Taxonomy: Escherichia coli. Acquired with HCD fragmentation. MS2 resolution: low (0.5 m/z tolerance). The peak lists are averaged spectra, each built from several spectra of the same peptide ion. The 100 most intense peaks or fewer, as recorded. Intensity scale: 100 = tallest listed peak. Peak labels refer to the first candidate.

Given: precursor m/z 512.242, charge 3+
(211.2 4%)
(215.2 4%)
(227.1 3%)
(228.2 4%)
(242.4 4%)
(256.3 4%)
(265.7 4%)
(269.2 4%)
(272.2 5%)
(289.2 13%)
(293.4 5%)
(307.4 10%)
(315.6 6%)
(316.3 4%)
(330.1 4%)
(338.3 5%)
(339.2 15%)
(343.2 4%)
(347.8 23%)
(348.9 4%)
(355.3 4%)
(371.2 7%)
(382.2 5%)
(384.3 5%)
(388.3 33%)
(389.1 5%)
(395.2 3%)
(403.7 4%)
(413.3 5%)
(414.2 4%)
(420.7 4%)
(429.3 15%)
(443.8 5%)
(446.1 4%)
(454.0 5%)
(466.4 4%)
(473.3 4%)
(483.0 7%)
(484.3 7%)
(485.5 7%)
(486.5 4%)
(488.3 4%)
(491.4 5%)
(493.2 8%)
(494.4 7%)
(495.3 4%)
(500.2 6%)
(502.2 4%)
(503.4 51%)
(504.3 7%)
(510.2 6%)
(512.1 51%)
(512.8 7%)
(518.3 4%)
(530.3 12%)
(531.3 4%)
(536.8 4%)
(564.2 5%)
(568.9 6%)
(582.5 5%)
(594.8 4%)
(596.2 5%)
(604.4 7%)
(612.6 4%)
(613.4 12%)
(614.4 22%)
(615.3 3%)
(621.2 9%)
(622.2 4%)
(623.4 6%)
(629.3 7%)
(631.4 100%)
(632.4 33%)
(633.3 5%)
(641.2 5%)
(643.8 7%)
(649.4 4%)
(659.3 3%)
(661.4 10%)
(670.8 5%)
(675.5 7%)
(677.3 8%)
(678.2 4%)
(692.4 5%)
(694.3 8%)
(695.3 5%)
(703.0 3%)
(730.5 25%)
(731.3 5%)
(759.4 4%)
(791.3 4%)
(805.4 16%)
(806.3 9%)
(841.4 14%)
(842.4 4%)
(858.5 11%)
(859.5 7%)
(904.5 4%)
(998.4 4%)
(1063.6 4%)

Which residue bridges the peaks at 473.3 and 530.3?
The spacing comes out at 57.0. That corresponds to glycine (G), residue mass 57.0.

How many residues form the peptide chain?
Residue count: 14.

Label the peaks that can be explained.
ion	m/z
y_2 +NR	289.2
y_3 +V	388.3
y_4 +D	503.4
y_5 +Q	631.4
y_6 +V	730.5
y_7 +Q	858.5
b_3 +IAA	256.3
b_5 +GC[+57.0215]	473.3
b_6 +G	530.3
b_7 +M[+15.9949]	677.3
b_7++	339.2
b_8 +Q	805.4
b_9 +V	904.5
y_5-H2O	613.4
y_5-NH3	614.4
a_3	228.2
y_3 13C	389.1
y_4 13C	504.3
b_6 13C	531.3
y_5-NH3 13C	615.3
y_5 13C	632.4
b_7 13C	678.2
y_6 13C	731.3
b_8 13C	806.3
y_7 13C	859.5

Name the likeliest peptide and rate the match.
  IAAGC[+57.0215]GM[+15.9949]QVQDVNR, probability 99%